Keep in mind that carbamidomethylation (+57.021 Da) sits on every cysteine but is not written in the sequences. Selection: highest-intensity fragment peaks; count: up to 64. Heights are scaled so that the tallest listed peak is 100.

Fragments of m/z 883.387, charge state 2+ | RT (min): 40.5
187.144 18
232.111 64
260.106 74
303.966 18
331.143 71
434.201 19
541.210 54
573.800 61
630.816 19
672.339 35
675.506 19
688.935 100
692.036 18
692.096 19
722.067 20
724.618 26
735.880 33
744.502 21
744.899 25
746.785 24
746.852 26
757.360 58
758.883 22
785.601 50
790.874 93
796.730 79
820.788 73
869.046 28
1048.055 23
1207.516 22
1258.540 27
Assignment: CVAIDCEM(+15.99)VGTGPQGR, 90%
Modifications: oxidation on M8; Monoisotopic mass: 1764.7593 Da; Share of listed intensity explained: 24%; Backbone bonds with an ion: 4 of 15; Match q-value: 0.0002; Protein: Apoptosis-enhancing nuclease (Aen, Q9CZI9); Organism: Mus musculus; Precursor neutral mass: 1764.759 Da; Residues whose order the peaks leave open: C1-V2, I4-D5, C6-V9, G10-R16
Assignments:
187.144 18 unassigned
232.111 64 a2
260.106 74 b2
303.966 18 unassigned
331.143 71 b3
434.201 19 unassigned
541.210 54 unassigned
573.800 61 unassigned
630.816 19 unassigned
672.339 35 y7
675.506 19 unassigned
688.935 100 unassigned
692.036 18 unassigned
692.096 19 unassigned
722.067 20 unassigned
724.618 26 unassigned
735.880 33 unassigned
744.502 21 unassigned
744.899 25 unassigned
746.785 24 unassigned
746.852 26 unassigned
757.360 58 unassigned
758.883 22 unassigned
785.601 50 unassigned
790.874 93 unassigned
796.730 79 unassigned
820.788 73 unassigned
869.046 28 unassigned
1048.055 23 unassigned
1207.516 22 y11
1258.540 27 y12-CH4SO

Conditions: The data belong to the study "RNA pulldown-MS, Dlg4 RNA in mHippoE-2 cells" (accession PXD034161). Sample species: Mus musculus. The sample: strain: mHippoE-2; material: hippocampal cell line lysate; extract: RNA pulldown, streptavidin-agarose, biotin elution. Cleaved with trypsin. MS instrument: Q Exactive HF.